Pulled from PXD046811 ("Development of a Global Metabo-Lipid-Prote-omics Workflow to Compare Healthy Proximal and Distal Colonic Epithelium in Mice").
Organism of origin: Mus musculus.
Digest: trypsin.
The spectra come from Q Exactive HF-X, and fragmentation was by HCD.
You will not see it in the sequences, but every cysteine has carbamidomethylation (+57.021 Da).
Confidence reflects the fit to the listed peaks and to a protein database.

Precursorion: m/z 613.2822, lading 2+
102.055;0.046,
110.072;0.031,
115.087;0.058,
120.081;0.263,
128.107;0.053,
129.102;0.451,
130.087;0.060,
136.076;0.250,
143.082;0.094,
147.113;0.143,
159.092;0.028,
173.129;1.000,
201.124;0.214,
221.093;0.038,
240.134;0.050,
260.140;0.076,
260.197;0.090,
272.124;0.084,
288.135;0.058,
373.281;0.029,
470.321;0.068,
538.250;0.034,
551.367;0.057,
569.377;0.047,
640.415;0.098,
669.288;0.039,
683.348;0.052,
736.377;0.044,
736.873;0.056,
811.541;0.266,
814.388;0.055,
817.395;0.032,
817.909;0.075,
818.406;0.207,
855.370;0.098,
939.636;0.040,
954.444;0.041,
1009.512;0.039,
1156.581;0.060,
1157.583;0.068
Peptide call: AAEVWMDEFK
How sure: 99%
Modifications: none; Molecular formula: C56H80N12O17S; Precursor mass error: +1.1 ppm; Matched intensity: 31%; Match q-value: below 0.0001; Protein: Polypeptide N-acetylgalactosaminyltransferase 12 (Galnt12, Q8BGT9); Protein's organism: Mus musculus
Fragment annotation: {"immonium E": 102.055, "a2": 115.087, "immonium F": 120.081, "y1-18": 129.102, "y1-17": 130.087, "b2": 143.082, "y1": 147.113, "immonium W": 159.092, "b3": 272.124, "y4": 538.250, "y5": 669.288, "y6": 855.370, "y7": 954.444}